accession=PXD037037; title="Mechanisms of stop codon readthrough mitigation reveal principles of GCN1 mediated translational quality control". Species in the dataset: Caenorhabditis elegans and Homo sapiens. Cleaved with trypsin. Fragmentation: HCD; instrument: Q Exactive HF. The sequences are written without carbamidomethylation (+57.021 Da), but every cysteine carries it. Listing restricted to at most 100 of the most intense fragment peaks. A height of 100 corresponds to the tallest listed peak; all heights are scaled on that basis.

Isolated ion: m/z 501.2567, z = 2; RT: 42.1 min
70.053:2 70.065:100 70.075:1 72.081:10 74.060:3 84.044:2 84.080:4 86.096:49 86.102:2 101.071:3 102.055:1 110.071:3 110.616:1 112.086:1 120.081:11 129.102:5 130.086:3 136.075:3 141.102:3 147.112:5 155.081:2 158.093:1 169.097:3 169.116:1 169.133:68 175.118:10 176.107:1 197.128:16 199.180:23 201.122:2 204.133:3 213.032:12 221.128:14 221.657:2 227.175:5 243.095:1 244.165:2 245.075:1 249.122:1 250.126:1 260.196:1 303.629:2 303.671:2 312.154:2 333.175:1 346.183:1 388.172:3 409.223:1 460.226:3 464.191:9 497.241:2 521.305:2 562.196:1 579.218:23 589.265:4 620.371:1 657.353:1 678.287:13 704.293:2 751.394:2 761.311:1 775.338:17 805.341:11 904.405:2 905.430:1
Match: LLPVDCER
Confidence: 0.99
Modifications: only the fixed ones
Formula: C42H72N12O14S
Calculated monoisotopic mass: 1000.5012 Da
Precursor error: -2.3 ppm
Share of listed intensity explained: 72%
Cleavages seen: 5 of 7
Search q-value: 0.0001
Order not shown by the fragments: C6-E7
Interpreted peaks:
175.12,y1
464.19,y3
579.22,y4
678.29,y5
775.34,y6
388.17,y6²⁺
227.18,b2
158.09,y1-NH3
562.20,y4-NH3
199.18,a2
169.13,int(PV-CO)
197.13,int(PV)
312.15,int(PVD)
70.07,immonium P
72.08,immonium V
84.04,immonium E-H2O
86.10,immonium L/I
102.06,immonium E
112.09,immonium R-NH3